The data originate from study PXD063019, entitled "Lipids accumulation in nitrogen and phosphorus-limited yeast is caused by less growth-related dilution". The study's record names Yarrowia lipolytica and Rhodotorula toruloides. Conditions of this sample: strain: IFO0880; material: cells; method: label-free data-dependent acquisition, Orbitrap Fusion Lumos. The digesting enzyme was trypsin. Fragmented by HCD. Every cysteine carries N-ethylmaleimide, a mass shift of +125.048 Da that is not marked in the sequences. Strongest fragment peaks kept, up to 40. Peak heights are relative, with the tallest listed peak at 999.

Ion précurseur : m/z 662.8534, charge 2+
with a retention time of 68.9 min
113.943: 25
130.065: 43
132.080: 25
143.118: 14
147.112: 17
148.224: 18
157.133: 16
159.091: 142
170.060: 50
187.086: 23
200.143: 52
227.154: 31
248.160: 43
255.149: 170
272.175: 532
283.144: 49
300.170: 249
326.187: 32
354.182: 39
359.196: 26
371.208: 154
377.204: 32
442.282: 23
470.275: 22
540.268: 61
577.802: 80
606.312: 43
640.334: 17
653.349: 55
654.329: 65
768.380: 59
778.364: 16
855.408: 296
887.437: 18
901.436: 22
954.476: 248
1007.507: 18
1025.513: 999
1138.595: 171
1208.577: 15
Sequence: IGPGLYDIHSPR
Confidence in the match: uncertain
Ion assignments: a_2 = 143.118, y_2-NH3 = 255.149, y_2 = 272.175, y_6-NH3++ = 354.182, y_10++ = 577.802, y_11++ = 606.312, prec-NH3++ = 654.329, y_7 = 887.437